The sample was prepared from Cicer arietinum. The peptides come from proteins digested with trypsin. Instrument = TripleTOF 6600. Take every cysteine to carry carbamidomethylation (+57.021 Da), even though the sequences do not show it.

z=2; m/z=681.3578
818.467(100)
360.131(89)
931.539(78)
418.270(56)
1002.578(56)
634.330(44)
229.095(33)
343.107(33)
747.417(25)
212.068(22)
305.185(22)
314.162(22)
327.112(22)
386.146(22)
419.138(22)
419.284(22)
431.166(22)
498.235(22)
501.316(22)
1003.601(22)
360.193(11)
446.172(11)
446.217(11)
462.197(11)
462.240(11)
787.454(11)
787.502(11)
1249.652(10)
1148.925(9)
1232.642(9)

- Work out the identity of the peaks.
  212.068 (b2-NH3), 229.095 (b2), 305.185 (y3), 343.107 (b3-NH3), 360.131 (b3), 418.270 (y4), 431.166 (b4), 634.330 (y6), 747.417 (y7), 818.467 (y8), 931.539 (y9), 1002.578 (y10)

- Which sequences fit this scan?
  NNMAIALTDLGTK
Chance of being right: 99%
Also possible: none close

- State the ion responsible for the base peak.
  Assignment for m/z 818.467: y8, i.e. the last 8 residues (ALTDLGTK), charge 1+.

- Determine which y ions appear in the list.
  y3, y4, y6, y7, y8, y9 and y10.